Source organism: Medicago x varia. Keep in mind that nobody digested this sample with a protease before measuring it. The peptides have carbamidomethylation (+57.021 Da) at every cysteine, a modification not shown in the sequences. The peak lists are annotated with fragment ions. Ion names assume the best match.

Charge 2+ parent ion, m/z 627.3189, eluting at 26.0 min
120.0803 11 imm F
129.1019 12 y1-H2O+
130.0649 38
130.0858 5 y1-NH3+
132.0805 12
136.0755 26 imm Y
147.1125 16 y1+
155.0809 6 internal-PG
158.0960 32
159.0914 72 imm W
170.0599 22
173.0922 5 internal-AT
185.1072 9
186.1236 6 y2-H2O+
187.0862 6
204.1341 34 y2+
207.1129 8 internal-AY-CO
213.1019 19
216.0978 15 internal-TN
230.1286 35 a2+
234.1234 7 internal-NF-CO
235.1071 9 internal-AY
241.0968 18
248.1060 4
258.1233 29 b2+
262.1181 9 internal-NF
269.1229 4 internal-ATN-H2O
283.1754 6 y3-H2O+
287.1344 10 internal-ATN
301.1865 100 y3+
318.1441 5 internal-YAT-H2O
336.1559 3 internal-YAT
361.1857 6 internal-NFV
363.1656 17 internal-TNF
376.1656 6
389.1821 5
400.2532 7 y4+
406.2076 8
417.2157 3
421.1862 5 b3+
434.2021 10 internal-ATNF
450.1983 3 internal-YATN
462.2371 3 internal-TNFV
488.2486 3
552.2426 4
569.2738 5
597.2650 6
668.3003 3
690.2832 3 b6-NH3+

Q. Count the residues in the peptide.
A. 11 residues.

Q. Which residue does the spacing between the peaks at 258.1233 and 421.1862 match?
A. A residue mass of 163.0633, that of tyrosine (Y), matches the observed gap of 163.0629.

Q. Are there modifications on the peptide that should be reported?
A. The answer is no.

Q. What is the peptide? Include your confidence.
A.
1) WAYATNFVPGK, 99%

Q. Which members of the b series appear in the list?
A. b2 and b3.